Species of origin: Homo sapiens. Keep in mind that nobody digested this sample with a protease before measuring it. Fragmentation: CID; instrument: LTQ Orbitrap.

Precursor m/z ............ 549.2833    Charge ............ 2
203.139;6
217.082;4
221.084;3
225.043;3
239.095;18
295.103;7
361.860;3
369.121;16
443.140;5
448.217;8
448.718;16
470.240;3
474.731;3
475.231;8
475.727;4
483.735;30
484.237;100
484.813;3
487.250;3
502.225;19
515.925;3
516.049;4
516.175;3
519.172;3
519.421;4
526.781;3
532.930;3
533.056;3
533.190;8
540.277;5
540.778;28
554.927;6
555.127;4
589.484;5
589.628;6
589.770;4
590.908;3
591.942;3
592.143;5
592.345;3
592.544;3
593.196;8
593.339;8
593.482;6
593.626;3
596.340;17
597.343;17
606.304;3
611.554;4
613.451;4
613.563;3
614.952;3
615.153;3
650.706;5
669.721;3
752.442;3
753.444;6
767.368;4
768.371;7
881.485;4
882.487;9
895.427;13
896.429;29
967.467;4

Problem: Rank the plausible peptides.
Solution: SEERPPAQAL [very high]

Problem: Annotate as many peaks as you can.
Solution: 203.139: y2+; 596.340: y6+; 752.442: y7+; 881.485: y8+; 217.082: b2+; 502.225: b4+; 767.368: b7+; 895.427: b8+; 448.217: b8++; 483.735: b9++; 474.731: b9-H2O++; 540.277: p-H2O++

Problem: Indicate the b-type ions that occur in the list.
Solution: b2, b4, b7, b8 and b9.

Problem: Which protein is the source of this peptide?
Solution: Microtubule-associated protein 4 (MAP4, P27816), residues 230 to 239.

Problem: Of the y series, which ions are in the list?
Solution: y2, y6, y7 and y8.

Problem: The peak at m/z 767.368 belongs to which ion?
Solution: The signal at m/z 767.368 is annotated b7+: the first 7 residues (SEERPPA), charge 1+.